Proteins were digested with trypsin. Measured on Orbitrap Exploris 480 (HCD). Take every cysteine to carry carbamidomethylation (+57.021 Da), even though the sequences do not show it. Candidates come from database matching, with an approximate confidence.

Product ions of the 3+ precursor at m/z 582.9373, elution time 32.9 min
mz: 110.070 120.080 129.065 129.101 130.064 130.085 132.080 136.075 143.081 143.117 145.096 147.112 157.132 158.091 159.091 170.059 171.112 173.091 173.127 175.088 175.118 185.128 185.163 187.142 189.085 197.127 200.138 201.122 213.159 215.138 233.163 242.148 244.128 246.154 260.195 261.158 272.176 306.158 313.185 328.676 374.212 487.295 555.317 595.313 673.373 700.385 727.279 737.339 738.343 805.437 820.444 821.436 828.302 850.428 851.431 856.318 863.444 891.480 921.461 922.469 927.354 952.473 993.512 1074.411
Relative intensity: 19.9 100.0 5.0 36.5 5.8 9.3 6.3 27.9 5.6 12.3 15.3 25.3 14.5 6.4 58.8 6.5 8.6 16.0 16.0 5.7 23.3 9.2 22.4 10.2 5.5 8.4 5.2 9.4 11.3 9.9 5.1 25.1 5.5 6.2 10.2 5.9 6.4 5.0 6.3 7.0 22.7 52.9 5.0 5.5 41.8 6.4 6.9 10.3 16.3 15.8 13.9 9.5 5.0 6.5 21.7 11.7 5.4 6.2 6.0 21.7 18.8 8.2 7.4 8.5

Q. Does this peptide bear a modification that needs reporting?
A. Modifications to report: none.

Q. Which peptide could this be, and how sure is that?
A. VCTHNDEAFWIQAR, probability 99%

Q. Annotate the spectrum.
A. 120.080 = F immonium | 159.091 = W immonium | 487.295 = y4 | 673.373 = y5 | 242.148 = int(IQ) | 175.118 = y1 | 374.212 = y3 | 110.070 = H immonium | 927.354 = b8 | 820.444 = y6 | 856.318 = b7 | 1074.411 = b9 | 328.676 = y5-NH3²⁺ | 727.279 = b6 | 158.091 = y1-NH3 | 313.185 = int(IQA) | 246.154 = y2 | 891.480 = y7

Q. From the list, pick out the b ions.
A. b6, b7, b8 and b9.